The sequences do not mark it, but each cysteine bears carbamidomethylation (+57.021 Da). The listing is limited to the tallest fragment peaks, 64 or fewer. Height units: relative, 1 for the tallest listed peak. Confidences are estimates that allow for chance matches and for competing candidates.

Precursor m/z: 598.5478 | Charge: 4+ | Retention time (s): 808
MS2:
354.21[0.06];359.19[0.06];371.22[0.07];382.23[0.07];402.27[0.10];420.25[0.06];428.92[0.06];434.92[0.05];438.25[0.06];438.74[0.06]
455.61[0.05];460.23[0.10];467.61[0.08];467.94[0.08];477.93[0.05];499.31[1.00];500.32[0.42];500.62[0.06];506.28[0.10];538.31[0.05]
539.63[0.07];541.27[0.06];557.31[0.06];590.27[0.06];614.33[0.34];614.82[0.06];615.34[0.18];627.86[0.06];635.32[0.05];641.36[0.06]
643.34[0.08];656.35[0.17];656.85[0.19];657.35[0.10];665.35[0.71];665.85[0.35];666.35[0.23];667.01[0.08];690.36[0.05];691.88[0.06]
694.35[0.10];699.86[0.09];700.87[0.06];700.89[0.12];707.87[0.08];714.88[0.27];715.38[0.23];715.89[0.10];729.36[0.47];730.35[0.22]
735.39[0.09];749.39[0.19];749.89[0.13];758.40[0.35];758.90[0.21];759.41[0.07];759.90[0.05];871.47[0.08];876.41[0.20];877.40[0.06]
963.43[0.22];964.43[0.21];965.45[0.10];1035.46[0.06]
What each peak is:
402.27 y4
499.31 y5 +P
614.33 y6 +D
729.36 y7 +D
876.41 y8 +F
438.74 y8++
963.43 y9 +S
460.23 b4
614.82 b12++
665.35 b13++ +T
714.88 b14++ +V
758.40 b15++ +S
656.35 b13-H2O++
590.27 a6
749.39 b15-H2O++ or b22+++
500.32 y5 isotope
730.35 y7 isotope
877.40 y8 isotope
Peptide call: TDKDTGKPKGEATVSFDDPPSAK - 90%
Precursor error: +0.8 ppm
Share of listed intensity explained: 53%
Protein match: TATA-binding protein-associated factor 2N (TAF15, Q92804)
Position in protein: 275-297
Precursor neutral mass: 2390.162 Da
Cleavage: one end was not made by the enzyme

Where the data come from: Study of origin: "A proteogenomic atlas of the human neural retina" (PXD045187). The sample under study is from Homo sapiens. The sample: material: neural retina; clinical group: healthy (no visual impairment). Proteins were cut into peptides with chymotrypsin. Recorded on timsTOF Pro 2. Fragment m/z values are accurate only to about 0.5.